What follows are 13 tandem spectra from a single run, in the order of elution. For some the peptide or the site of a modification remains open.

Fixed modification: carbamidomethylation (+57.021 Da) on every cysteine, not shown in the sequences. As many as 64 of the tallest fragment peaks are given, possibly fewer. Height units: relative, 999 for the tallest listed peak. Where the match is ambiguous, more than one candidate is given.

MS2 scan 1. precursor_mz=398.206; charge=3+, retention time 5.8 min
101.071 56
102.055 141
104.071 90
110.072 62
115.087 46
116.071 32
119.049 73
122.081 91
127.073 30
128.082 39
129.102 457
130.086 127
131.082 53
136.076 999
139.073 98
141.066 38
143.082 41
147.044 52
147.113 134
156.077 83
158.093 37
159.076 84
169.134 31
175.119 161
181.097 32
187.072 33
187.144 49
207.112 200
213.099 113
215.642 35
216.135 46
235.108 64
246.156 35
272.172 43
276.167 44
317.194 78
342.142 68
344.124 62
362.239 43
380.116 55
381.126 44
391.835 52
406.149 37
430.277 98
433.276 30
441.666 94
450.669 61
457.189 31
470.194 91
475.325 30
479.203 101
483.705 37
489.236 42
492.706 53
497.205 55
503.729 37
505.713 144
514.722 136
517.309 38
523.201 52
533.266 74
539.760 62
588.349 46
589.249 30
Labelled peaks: 175.12 is y1 +R; 276.17 is y2 +T; 533.27 is y5 +GAE; 489.24 is y9++; 539.76 is y10++ +T; 158.09 is y1-NH3; 187.14 is a2; 102.06 is imm E
Putative IDs:
1. ITSNDKGAETR at M+1 | 70%
2. KDESEELSKK | 10%
3. something else | 20%

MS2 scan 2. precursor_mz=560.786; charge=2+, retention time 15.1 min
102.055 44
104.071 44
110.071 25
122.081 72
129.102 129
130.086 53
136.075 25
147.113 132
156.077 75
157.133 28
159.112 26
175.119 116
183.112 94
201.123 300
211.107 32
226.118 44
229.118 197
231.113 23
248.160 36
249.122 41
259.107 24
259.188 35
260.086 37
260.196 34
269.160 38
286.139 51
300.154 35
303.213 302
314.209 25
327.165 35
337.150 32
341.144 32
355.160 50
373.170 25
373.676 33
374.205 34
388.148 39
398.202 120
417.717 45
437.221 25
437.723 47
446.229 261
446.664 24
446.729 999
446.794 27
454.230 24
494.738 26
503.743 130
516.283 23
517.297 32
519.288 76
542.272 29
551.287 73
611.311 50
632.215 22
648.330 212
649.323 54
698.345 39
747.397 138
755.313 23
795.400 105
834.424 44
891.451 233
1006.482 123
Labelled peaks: 175.12 is y1 +R; 303.21 is y2 +K; 519.29 is y4 +TD; 648.33 is y5 +E; 747.40 is y6 +V; 374.21 is y6++; 834.42 is y7 +S; 417.72 is y7++; 891.45 is y8 +G; 446.23 is y8++; 1006.48 is y9 +D; 503.74 is y9++; 229.12 is b2 +LD; 286.14 is b3 +G; 373.17 is b4 +S; 437.22 is y8-H2O++; 494.74 is y9-H2O++; 211.11 is b2-H2O; 355.16 is b4-H2O; 454.23 is b5-H2O; 201.12 is a2; 260.09 is int DGS; 102.06 is imm E; 437.72 is y8-H2O++ 13C; 446.73 is y8++ 13C
Putative IDs:
1. LDGSVETDKR at M+1 | 99%
Chemical formula: C45H78N14O19

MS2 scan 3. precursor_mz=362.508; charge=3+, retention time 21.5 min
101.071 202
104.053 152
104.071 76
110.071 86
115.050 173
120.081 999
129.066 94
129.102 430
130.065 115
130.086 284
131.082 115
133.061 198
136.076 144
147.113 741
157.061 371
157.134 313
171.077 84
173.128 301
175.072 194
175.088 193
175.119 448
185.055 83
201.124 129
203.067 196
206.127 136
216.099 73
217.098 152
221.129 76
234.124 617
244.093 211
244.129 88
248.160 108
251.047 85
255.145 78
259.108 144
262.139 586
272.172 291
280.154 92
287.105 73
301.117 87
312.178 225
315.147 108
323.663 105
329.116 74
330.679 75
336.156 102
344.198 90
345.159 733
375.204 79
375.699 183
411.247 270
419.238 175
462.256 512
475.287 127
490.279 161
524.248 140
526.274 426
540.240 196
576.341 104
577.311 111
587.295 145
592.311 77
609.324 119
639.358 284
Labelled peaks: 175.12 is y1 +R; 312.18 is y2 +H; 411.25 is y3 +V; 206.13 is y3++; 526.27 is y4 +D; 639.36 is y5 +L; 203.07 is b2 +SD; 375.20 is y6-H2O++; 375.70 is y6-NH3++; 185.06 is b2-H2O; 175.07 is a2; 101.07 is imm Q; 110.07 is imm H
Putative IDs:
1. SDDQLDVHR at M+1 | 99%
Chemical formula: C43H69N15O18

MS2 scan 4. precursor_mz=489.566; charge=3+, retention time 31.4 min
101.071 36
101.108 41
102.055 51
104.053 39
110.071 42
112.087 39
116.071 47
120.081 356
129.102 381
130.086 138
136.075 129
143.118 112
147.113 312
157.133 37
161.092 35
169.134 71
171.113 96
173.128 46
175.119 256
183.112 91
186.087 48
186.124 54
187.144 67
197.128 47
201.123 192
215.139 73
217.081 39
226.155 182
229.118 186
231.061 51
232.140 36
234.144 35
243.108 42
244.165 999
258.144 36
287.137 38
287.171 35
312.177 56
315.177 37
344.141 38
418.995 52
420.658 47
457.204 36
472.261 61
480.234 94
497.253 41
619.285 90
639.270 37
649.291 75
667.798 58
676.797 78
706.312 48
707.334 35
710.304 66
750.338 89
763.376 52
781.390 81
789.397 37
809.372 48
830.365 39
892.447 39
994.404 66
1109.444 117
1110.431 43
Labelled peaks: 147.11 is y1 +K; 244.17 is y2 +P; 707.33 is y6; 892.45 is y8 +GK; 497.25 is y9++ +T; 619.29 is y11++ +DE; 676.80 is y12++ +D; 229.12 is b2 +LD; 344.14 is b3 +D; 129.10 is y1-H2O; 130.09 is y1-NH3; 226.16 is y2-H2O; 667.80 is y12-H2O++; 201.12 is a2; 186.12 is int GK; 231.06 is int DD; 287.17 is int TGK; 101.11 is imm K; 102.06 is imm E; 120.08 is imm F
Putative IDs:
1. LDDETGKFNSDPK at M+1 | 99%
Chemical formula: C62H96N16O25

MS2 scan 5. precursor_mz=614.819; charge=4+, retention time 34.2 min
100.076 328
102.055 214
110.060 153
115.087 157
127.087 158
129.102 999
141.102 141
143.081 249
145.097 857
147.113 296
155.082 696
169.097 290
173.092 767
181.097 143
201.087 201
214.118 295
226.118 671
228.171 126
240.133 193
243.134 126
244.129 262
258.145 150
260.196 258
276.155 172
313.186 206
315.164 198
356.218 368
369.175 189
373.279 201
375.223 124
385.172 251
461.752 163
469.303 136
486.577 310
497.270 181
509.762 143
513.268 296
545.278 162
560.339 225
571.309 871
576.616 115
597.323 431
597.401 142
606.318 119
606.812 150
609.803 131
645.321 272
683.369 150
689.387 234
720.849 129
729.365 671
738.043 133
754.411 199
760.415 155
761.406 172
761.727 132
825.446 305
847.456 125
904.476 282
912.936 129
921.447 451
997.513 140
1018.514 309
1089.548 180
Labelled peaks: 147.11 is y1 +K; 276.16 is y2 +E; 375.22 is y3 +V; 560.34 is y5 +GK; 689.39 is y6 +E; 760.42 is y7 +A; 847.46 is y8 +S; 904.48 is y9 +G; 1018.51 is y10 +N; 509.76 is y10++; 1089.55 is y11 +A; 545.28 is y11++; 609.80 is y12++ +E; 645.32 is y13++ +A; 729.37 is y15++ +PA; 486.58 is y15+++; 921.45 is y19++; 173.09 is b2 +AT; 244.13 is b3 +A; 315.16 is b4 +A; 129.10 is y1-H2O; 258.15 is y2-H2O; 720.85 is y15-NH3++; 912.94 is y19-NH3++; 155.08 is b2-H2O; 226.12 is b3-H2O; 145.10 is a2; 115.09 is int AA-CO; 141.10 is int PA-CO; 143.08 is int AA; 169.10 is int PA; 201.09 is int AE; 214.12 is int AAA; 228.17 is int VK; 240.13 is int PAA; 313.19 is int KPS; 369.18 is int AEPA; 385.17 is int PSAE; 102.06 is imm E
Putative IDs:
1. ATAAAVKPSAEPAAEANGSAEGKVEK at M+2 | 99%
Chemical formula: C103H172N30O39
Protein match: Clu domain-containing protein (Mp_6g08800, A0AAF6BQ08)

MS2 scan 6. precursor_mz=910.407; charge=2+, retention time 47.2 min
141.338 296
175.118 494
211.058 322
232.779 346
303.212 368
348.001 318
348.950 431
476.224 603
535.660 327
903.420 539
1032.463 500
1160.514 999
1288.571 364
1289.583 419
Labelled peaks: 175.12 is y1 +R; 476.22 is y3 +WD; 903.42 is y8; 1032.46 is y9 +E; 1160.51 is y11 +GA; 1288.57 is y12 +Q; 1289.58 is y12 13C
Putative IDs:
1. GGSSNGAQGAESGPSVWDR at M+1 | 90%
Chemical formula: C73H111N25O30

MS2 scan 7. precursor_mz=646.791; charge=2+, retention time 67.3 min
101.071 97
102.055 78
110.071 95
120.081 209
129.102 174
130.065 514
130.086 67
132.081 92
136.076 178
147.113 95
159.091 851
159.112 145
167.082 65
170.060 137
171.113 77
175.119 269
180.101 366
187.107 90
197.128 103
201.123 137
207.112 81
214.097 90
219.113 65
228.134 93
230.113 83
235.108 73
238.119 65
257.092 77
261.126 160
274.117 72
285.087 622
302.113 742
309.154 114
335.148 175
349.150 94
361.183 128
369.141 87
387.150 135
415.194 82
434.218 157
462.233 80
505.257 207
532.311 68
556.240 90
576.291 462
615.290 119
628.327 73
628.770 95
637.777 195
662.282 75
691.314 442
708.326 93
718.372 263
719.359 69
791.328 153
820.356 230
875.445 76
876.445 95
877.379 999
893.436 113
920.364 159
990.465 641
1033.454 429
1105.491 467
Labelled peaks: 175.12 is y1 +R; 335.15 is y2 +C; 434.22 is y3 +V; 505.26 is y4 +A; 576.29 is y5 +A; 691.31 is y6 +D; 820.36 is y7 +E; 877.38 is y8 +G; 990.47 is y9 +L; 1105.49 is y10 +D; 302.11 is b2 +WD; 415.19 is b3 +L; 274.12 is a2; 637.78 is prec-NH3++; 171.11 is int LG; 387.15 is int EDAA; 102.06 is imm E; 159.09 is imm W
Putative IDs:
1. WDLGEDAAVCR at M+1 | 99%
Chemical formula: C54H82N16O19S

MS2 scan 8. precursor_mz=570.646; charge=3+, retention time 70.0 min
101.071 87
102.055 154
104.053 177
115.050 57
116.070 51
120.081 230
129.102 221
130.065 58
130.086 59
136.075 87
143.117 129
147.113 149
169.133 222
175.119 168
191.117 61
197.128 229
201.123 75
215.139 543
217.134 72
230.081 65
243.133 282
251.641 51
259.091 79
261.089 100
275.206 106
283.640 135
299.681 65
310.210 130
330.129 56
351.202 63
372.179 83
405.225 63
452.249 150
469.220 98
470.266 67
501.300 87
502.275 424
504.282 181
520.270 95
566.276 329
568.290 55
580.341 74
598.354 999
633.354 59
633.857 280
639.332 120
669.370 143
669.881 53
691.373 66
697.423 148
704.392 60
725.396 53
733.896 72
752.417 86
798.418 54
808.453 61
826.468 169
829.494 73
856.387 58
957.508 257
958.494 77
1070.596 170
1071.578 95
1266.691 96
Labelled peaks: 147.11 is y1 +K; 275.21 is y2 +K; 501.30 is y4 +PE; 598.35 is y5 +P; 299.68 is y5++; 697.42 is y6 +V; 826.47 is y7 +E; 957.51 is y8 +M; 1070.60 is y9 +L; 633.86 is y11++ +PV; 669.37 is y12++ +A; 733.90 is y13++ +E; 798.42 is y14++ +E; 243.13 is b2 +IE; 372.18 is b3 +E; 639.33 is b6 +APV; 752.42 is b7 +L; 129.10 is y1-H2O; 130.09 is y1-NH3; 580.34 is y5-H2O; 808.45 is y7-H2O; 405.23 is y7-NH3++; 215.14 is a2; 169.13 is int PV-CO; 197.13 is int PV; 259.09 is int EE; 261.09 is int ME; 310.21 is int PVL; 330.13 is int EEA; 452.25 is int PPEK; 102.06 is imm E; 104.05 is imm M
Putative IDs:
1. IEEAPVLMEVPPEKK at M+1 | 99%
Chemical formula: C77H129N17O24S
Protein match: Serine/threonine-protein kinase BSK1-like TPR repeats domain-containing protein (MARPO_0028s0042, A0A2R6X9G3)

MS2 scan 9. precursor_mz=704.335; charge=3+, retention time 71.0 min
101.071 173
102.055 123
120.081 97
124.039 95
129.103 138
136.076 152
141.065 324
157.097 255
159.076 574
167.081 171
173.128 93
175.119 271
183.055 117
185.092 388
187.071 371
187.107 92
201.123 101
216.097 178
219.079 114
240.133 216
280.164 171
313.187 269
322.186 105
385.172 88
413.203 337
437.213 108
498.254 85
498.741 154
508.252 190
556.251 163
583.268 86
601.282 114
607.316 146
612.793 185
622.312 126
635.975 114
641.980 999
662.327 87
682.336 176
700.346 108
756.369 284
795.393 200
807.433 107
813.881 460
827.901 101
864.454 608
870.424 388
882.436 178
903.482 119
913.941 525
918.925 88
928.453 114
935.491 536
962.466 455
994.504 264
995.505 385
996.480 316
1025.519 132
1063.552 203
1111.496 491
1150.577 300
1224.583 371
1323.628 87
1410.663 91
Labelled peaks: 175.12 is y1 +R; 322.19 is y2 +F; 795.39 is y6; 882.44 is y7 +S; 996.48 is y8 +N; 498.74 is y8++; 1111.50 is y9 +D; 556.25 is y9++; 1224.58 is y10 +I; 612.79 is y10++; 662.33 is y11++ +V; 1410.66 is y12 +S; 756.37 is y13++ +T; 813.88 is y14++ +D; 870.42 is y15++ +L; 913.94 is y16++ +S; 962.47 is y17++ +P; 641.98 is y17+++; 187.07 is b2 +GE; 159.08 is a2; 413.20 is int PSLD; 601.28 is int PSLDTS; 102.06 is imm E; 120.08 is imm F
Putative IDs:
1. GEPSLDTSVIDNSSEEKFR at M+1 | 99%
Chemical formula: C88H140N24O36
Protein match: AIG1-type G domain-containing protein (AXG93_3296s1110, A0A176WM66)

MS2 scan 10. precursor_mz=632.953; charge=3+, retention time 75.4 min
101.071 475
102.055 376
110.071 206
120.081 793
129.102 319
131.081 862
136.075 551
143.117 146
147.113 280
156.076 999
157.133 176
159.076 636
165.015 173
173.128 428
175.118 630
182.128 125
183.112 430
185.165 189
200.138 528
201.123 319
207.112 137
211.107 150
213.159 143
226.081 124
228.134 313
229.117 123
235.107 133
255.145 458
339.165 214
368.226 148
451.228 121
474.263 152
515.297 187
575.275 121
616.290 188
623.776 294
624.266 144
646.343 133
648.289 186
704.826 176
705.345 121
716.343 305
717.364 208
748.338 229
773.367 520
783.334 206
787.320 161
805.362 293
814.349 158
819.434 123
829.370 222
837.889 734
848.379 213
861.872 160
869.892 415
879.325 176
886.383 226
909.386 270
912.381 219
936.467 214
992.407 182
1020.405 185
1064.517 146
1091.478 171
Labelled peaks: none
Putative IDs: unidentified

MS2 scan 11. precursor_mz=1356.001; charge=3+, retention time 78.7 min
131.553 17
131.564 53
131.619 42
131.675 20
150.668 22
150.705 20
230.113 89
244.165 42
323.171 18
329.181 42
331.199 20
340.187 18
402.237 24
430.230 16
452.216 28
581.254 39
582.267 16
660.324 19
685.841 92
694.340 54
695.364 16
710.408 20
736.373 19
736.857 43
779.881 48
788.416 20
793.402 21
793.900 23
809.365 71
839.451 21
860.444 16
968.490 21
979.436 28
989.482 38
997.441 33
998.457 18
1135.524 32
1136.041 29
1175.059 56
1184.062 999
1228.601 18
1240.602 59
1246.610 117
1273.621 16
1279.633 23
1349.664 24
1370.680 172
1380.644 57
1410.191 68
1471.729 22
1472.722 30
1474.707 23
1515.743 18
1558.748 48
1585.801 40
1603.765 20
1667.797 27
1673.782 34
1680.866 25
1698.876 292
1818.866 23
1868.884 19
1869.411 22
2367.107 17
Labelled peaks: 244.17 is y2 +PK; 331.20 is y3 +S; 402.24 is y4 +A; 660.32 is y6 +EE; 788.42 is y7 +K; 1273.62 is y12; 1370.68 is y13 +P; 685.84 is y13++; 1471.73 is y14 +T; 736.37 is y14++; 1558.75 is y15 +S; 779.88 is y15++; 1673.78 is y16 +D; 1135.52 is y21++; 2367.11 is y22 +P; 1184.06 is y22++; 1240.60 is y23++ +I; 1410.19 is y26++ +PEI; 1474.71 is y27++ +E; 1667.80 is y30++ +EEK; 1868.88 is y34++; 230.11 is b2 +TQ; 329.18 is b3 +V; 430.23 is b4 +T; 860.44 is b8; 989.48 is b9 +E; 1246.61 is b11 +KE; 1472.72 is b13 +PE; 736.86 is b13++; 1585.80 is b14 +I; 793.40 is b14++; 1698.88 is b15 +I; 1175.06 is y22-H2O++; 1228.60 is b11-H2O; 1680.87 is b15-H2O; 1349.66 is prec-H2O+++; 323.17 is int PPQ; 340.19 is int PEI; 452.22 is int PPQE; 581.25 is int PPQEE; 694.34 is int PPQEEI; 793.90 is b14++ 13C
Putative IDs:
1. TQVTSTLEEKEPEIIPPQEEIDSTPGGEEIKEEASPK at M+1 | 99%
Chemical formula: C174H282N42O69
Protein match: Uncharacterized protein (AXG93_2381s1380, A0A176VQ56)

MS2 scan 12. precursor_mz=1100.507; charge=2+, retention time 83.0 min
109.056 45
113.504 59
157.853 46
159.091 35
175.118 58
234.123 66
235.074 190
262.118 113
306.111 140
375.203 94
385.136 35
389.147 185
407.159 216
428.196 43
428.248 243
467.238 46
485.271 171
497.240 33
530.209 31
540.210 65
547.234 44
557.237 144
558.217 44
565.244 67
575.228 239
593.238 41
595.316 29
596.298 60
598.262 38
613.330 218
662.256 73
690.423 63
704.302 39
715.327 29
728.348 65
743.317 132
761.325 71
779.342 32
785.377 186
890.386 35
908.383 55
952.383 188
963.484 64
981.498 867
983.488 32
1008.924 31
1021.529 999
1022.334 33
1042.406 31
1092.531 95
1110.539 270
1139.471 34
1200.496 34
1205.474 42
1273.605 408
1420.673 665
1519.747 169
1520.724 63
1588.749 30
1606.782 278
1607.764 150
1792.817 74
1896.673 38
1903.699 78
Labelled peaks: 428.25 is y4; 485.27 is y5 +G; 613.33 is y6 +Q; 785.38 is y8 +GD; 981.50 is y10 +PV; 1110.54 is y11 +E; 1273.61 is y12 +Y; 1420.67 is y13 +F; 1519.75 is y14 +V; 1606.78 is y15 +S; 235.07 is b2 +SM[+15.9949]; 306.11 is b3 +A; 407.16 is b4 +T; 593.24 is b5 +W; 779.34 is b7 +SV; 595.32 is y6-H2O; 596.30 is y6-NH3; 963.48 is y10-H2O; 1092.53 is y11-H2O; 1588.75 is y15-H2O; 389.15 is b4-H2O; 575.23 is b5-H2O; 662.26 is b6-H2O; 761.33 is b7-H2O; 1200.50 is b10-H2O; 565.24 is a5; 497.24 is int SVFY; 159.09 is imm W
Putative IDs:
1. SM[+15.9949]ATWSVFYEPVGDQGPPSK at M+1 | 99%
Chemical formula: C99H143N23O32S
Protein match: Bet v I/Major latex protein domain-containing protein (AXG93_698s1070, A0A176VEK5)

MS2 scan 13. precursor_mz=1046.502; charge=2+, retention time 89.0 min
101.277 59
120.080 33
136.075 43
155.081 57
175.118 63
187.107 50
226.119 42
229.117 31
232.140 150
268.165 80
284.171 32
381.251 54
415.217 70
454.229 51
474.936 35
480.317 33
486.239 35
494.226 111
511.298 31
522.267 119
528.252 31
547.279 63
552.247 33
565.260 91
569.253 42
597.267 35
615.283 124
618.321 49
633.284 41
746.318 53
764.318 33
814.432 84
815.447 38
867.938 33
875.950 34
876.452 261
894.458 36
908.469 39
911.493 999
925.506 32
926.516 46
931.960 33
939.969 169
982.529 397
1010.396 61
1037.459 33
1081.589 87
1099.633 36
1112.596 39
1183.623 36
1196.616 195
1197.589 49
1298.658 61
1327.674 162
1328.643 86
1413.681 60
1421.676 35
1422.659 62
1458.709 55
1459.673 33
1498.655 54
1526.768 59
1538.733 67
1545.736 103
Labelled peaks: 175.12 is y1 +R; 232.14 is y2 +G; 547.28 is y5 +SLD; 618.32 is y6 +A; 814.43 is y8 +PV; 911.49 is y9 +P; 982.53 is y10 +A; 1081.59 is y11 +V; 1196.62 is y12 +D; 1327.67 is y13 +M; 1458.71 is y14 +M; 1545.74 is y15 +S; 187.11 is b2 +SV; 415.22 is b4 +VE; 633.28 is b6 +MS; 764.32 is b7 +M; 1010.40 is b9 +MD; 894.46 is y9-NH3; 268.17 is b3-H2O; 528.25 is b5-H2O; 615.28 is b6-H2O; 746.32 is b7-H2O; 229.12 is int VE
Putative IDs:
1. SVVEMSMMDVAPPVASLDGR at M+1 | 99%
Chemical formula: C87H147N23O30S3
Protein match: Uncharacterized protein (AXG93_4751s1330, A0A176VHF4)

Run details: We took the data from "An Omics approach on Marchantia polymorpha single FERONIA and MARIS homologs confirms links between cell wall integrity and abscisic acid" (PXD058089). Material from Marchantia polymorpha was analysed. Conditions of this sample: run type: fraction series; material: thallus with rhizoids; pooled conditions: Tak-1, Tak-2, Mpfer-1, Mpmri-1; extract: strong cation exchange fractionation; fraction: SCX fraction 6. The protease here was trypsin. Fragmentation: HCD; instrument: Q Exactive Plus.